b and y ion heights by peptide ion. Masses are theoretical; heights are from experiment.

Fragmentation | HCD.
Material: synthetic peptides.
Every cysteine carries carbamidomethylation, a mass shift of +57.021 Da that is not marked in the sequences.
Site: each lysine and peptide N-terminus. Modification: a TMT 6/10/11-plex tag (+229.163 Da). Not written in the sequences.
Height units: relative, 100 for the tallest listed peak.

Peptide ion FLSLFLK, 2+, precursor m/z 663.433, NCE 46
376.28 57 y1
377.24 100 b1
489.36 32 y2
490.32 49 b2
577.35 86 b3
636.43 26 y3
690.44 35 b4
749.51 8 y4
836.54 12 y5
837.51 18 b5
949.63 6 y6
950.59 5 b6

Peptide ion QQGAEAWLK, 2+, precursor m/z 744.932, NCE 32
358.23 88 b1
376.28 100 y1
486.29 46 b2
489.36 53 y2
543.31 21 b3
566.32 1 y8²⁺
614.35 27 b4
675.44 43 y3
743.39 59 b5
746.48 44 y4
814.43 62 b6
875.52 20 y5
946.56 10 y6
1000.50 40 b7
1003.58 36 y7
1113.59 30 b8
1131.64 35 y8

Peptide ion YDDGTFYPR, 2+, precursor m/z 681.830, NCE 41
175.12 60 y1
272.17 66 y2
393.23 26 b1
435.24 17 y3
508.26 52 b2
582.30 12 y4
623.29 81 b3
680.31 48 b4
683.35 4 y5
740.37 100 y6
781.36 82 b5
855.40 36 y7
928.42 27 b6
970.43 10 y8
1091.49 4 b7

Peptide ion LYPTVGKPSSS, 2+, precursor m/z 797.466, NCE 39
343.25 100 b1
377.17 8 y4
506.32 61 b2
544.81 3 y9²⁺
603.37 1 b3
609.39 21 b7²⁺
626.34 2 y10²⁺
701.43 3 b9²⁺
704.42 8 b4
734.42 6 y5
744.94 3 b10²⁺
791.45 19 y6
803.49 6 b5
860.51 3 b6
890.51 6 y7
991.56 4 y8
1088.61 29 y9
1251.68 9 y10

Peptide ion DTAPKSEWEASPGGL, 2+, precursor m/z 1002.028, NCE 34
132.10 4 y1
189.12 4 y2
246.14 9 y3
343.20 73 y4
345.20 69 b1
430.23 11 y5
446.24 20 b2
517.28 26 b3
594.34 41 b7²⁺
614.33 2 b4
687.38 27 b8²⁺
751.90 100 b9²⁺
787.42 55 b10²⁺
830.93 56 b11²⁺
879.46 2 b12²⁺
907.97 8 b13²⁺
936.48 10 b14²⁺
971.59 7 b5
1187.67 9 b7
1373.75 5 b8
1486.77 3 y12
1502.79 11 b9
1557.81 3 y13
1573.83 5 b10
1660.86 3 b11

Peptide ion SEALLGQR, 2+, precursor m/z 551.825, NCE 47
175.12 54 y1
303.18 5 y2
317.20 14 b1
360.20 9 y3
446.24 57 b2
517.28 100 b3
586.37 6 y5
630.37 53 b4
657.40 12 y6
743.45 8 b5
786.45 4 y7
800.47 6 b6

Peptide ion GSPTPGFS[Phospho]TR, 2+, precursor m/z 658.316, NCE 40
175.12 57 y1
276.17 36 y2
287.19 36 b1
374.22 75 b2
471.28 3 b3
572.32 100 b4
726.40 32 b6
873.47 5 b7

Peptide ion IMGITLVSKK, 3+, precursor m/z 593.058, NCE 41
343.25 100 b1
367.27 3 y2²⁺
376.28 55 y1
410.79 20 y3²⁺
460.32 16 y4²⁺
474.29 37 b2
516.86 17 y5²⁺
531.32 64 b3
567.39 31 y6²⁺
623.93 9 y7²⁺
644.40 56 b4
652.44 31 y8²⁺
701.45 17 b9²⁺
717.96 59 y9²⁺
733.53 15 y2
745.45 55 b5
820.57 61 y3
858.53 34 b6
919.63 38 y4
957.60 29 b7
1032.72 18 y5
1044.63 6 b8
1133.77 30 y6
1303.87 9 y8
1434.91 6 y9

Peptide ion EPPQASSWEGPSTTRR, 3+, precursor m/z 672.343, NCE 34
166.11 1 y2²⁺
175.12 23 y1
216.64 2 y3²⁺
331.22 20 y2
359.21 67 b1
387.71 100 y7²⁺
432.27 1 y3
452.24 6 y8²⁺
456.27 15 b2
545.28 8 y9²⁺
588.79 6 y10²⁺
632.31 4 y11²⁺
667.83 5 y12²⁺
681.38 18 b4
717.40 6 y6
731.86 2 y13²⁺
752.41 10 b5
774.42 13 y7
780.38 9 y14²⁺
828.91 83 y15²⁺
839.45 8 b6
903.46 4 y8
920.96 13 b15²⁺
926.48 15 b7
1112.56 4 b8
1241.60 8 b9

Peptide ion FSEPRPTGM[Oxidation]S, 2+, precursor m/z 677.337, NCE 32
253.09 1 y2
310.11 1 y3
377.24 12 b1
423.74 13 b5²⁺
464.27 8 b2
508.21 8 y5
522.79 2 b7²⁺
551.30 4 b8²⁺
593.31 100 b3
624.82 10 b9²⁺
690.37 2 b4
761.36 39 y7
846.47 4 b5
890.40 1 y8
977.44 6 y9
1101.59 1 b8

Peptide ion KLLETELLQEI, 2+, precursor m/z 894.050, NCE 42
132.10 6 y1
522.35 28 b5²⁺
586.87 100 b6²⁺
643.41 25 b7²⁺
699.95 3 b8²⁺
700.51 7 b2
813.60 6 b3
942.64 9 b4
1043.69 4 b5
1172.73 13 b6
1285.81 4 b7